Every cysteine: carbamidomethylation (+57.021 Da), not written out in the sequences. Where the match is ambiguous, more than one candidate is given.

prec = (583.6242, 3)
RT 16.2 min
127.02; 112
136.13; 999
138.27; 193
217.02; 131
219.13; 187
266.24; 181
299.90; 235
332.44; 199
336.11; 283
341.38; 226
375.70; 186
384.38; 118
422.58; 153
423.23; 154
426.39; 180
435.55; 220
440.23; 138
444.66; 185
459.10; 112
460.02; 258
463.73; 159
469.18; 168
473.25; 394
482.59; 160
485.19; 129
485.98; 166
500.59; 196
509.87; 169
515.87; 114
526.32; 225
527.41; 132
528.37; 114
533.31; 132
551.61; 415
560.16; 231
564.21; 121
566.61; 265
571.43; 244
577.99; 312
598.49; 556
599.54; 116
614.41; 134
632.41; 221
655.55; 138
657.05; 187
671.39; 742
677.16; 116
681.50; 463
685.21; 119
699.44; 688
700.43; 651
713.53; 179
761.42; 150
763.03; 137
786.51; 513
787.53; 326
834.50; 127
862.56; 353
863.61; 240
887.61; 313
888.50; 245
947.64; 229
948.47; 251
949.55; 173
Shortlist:
* RLQAETYTDGSTAAHK (99%)
Mass error: +1.1 ppm
Matched intensity: 42%
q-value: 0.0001
From protein: Catalase (katA, A0A1S1NVM4)
Residues: 511-526
Organism: Methylorubrum extorquens
Neutral mass: 1747.851 Da
Residues the ladder does not order: R1-E5, A13-K16
Labelled peaks: {"y4": 426.39, "y5": 527.41, "y6": 614.41, "y7": 671.39, "y8": 786.51, "y9": 887.61, "b5": 598.49, "b5²⁺": 299.90, "b6": 699.44, "b7": 862.56, "b8²⁺": 482.59, "y2-H2O": 266.24, "b6-H2O": 681.50, "precursor-H2O³⁺": 577.99, "Y immonium": 136.13, "b5+i": 599.54, "y8+i": 787.53, "b7+i": 863.61}

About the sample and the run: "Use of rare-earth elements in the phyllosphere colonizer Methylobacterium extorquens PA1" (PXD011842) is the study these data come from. The material is from Methylorubrum extorquens PA1. The sample: strain: PA1; material: bacterial cells; setting: in planta (Arabidopsis thaliana phyllosphere). The digest was prepared with trypsin. Peptides were fragmented with HCD and the spectra were recorded on Orbitrap Fusion. Fragment masses are of low resolution, good to about 0.5 m/z.